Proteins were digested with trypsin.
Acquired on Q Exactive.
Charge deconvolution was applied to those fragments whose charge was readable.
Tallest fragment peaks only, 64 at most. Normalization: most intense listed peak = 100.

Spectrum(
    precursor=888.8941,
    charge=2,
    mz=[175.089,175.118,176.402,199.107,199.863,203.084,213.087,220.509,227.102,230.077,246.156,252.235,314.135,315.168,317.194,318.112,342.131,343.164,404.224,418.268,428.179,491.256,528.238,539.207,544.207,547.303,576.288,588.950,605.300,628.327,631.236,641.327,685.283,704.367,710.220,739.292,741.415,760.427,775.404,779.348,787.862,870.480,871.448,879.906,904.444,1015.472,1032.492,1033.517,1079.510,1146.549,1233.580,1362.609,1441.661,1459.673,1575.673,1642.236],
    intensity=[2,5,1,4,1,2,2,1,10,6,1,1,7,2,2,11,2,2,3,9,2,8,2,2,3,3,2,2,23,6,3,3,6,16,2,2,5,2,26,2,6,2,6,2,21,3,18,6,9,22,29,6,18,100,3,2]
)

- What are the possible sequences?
  #1 MADPESNQEAVNSSAAR | 0.99

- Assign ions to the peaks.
  175.118 y(1)
246.156 y(2)
317.194 y(3)
404.224 y(4)
491.256 y(5)
605.300 y(6)
704.367 y(7)
775.404 y(8)
904.444 y(9)
1032.492 y(10)
1146.549 y(11)
1233.580 y(12)
1362.609 y(13)
1459.673 y(14)
787.862 y(15)^2+
203.084 b(2)
318.112 b(3)
544.207 b(5)
631.236 b(6)
1015.472 y(10)-NH3
1441.661 y(14)-H2O
779.348 y(15)-NH3^2+
175.089 a(2)
199.107 internal PE-CO
213.087 internal DP
227.102 internal PE
314.135 internal PES
342.131 internal DPE
428.179 internal PESN

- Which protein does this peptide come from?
  E3 ubiquitin-protein ligase TRIP12 (TRIP12, Q14669), residues 356 to 372.

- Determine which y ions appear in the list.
  y1, y2, y3, y4, y5, y6, y7, y8, y9, y10, y11, y12, y13, y14 and y15.

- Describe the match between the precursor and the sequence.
  Error in ppm: -0.4 (calculated m/z 888.8945).

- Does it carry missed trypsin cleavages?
  None were missed.